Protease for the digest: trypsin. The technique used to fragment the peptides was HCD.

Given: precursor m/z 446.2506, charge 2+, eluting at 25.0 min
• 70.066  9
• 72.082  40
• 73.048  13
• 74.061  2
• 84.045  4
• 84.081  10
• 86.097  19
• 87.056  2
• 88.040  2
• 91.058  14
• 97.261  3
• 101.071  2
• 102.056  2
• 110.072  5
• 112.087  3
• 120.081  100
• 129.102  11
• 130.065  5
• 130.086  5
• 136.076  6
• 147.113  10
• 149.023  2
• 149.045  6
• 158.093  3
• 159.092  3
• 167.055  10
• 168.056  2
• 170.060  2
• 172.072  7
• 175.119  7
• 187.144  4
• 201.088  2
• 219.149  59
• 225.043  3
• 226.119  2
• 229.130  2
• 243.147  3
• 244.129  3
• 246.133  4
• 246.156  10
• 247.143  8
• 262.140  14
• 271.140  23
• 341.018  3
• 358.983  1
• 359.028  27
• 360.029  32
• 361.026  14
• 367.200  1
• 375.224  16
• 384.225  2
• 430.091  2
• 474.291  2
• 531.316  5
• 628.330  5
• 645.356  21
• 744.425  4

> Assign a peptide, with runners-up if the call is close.
* FVNGVLDK, almost certain

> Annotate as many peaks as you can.
mz,ion
120.081,imm(F)
219.149,a2
72.082,imm(V)
271.140,VNG internal
645.356,y6
86.097,imm(L/I)
375.224,y3
262.140,y2
129.102,y1-H2O
84.081,imm(K-NH3)
147.113,y1
247.143,b2
172.072,NG internal
628.330,y6-NH3
531.316,y5
130.086,y1-NH3
744.425,y7
244.129,y2-H2O
87.056,imm(N)
384.225,NGVL internal
474.291,y4
88.040,imm(D)

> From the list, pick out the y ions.
y1, y2, y3, y4, y5, y6 and y7.

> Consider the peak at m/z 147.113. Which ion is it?
The ion y1 accounts for m/z 147.113: the last residue (K), charge 1+.

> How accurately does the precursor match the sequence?
Using the theoretical m/z of 446.2504, one obtains an error of +0.5 ppm.